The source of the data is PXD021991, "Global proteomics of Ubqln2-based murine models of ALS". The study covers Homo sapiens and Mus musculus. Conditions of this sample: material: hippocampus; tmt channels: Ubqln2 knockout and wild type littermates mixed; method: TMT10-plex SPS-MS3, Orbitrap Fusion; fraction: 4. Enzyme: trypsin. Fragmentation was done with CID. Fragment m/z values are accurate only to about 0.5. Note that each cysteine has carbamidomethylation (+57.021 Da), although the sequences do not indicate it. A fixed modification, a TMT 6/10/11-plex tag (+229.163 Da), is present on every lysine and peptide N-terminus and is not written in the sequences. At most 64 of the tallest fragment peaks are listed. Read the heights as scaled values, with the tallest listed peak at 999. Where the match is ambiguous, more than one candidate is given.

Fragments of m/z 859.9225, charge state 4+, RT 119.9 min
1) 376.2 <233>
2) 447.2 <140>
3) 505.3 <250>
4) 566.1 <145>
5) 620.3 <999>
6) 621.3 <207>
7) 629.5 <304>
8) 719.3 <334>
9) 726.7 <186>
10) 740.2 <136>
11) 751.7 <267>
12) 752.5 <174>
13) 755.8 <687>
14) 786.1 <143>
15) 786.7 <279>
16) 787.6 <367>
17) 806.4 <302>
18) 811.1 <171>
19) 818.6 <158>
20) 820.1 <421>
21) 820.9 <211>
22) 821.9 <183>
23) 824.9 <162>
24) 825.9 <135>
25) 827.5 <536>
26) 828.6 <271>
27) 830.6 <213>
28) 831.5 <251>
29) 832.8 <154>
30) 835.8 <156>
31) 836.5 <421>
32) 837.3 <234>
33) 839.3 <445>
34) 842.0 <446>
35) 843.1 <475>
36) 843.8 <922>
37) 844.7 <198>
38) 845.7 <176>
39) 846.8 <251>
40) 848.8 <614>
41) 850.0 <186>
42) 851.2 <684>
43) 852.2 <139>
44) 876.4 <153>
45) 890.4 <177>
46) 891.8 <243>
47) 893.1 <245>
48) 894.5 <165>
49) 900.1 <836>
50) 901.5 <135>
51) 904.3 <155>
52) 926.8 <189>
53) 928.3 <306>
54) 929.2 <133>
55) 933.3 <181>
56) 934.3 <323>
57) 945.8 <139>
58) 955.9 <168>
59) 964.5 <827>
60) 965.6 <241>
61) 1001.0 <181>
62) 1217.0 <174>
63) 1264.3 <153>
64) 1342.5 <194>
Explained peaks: 620.3 y3; 843.8 b14++; 900.1 b15++; 964.5 b16++; 820.1 y13++; 719.3 y4; 806.4 y5; 505.3 y2; 376.2 y1; 621.3 y3 isotope; 876.4 y14++ or y6-NH3; 447.2 y6++
Proposed sequence: SQALGNQNSENEALLEGDDDTLSSVDEK
P(correct): 0.90
PTMs: only the fixed ones; Chemical formula: C135[13C]8H232N36[15N]2O59; Calculated monoisotopic mass: 3435.6531 Da; Precursor mass error: +2.3 ppm; Intensity explained: 30%; Cleavages seen: 9 of 27; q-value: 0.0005; Protein match: Lipopolysaccharide-responsive and beige-like anchor protein (Lrba, Q9ESE1); Species: Mus musculus; Neutral mass: 3435.661 Da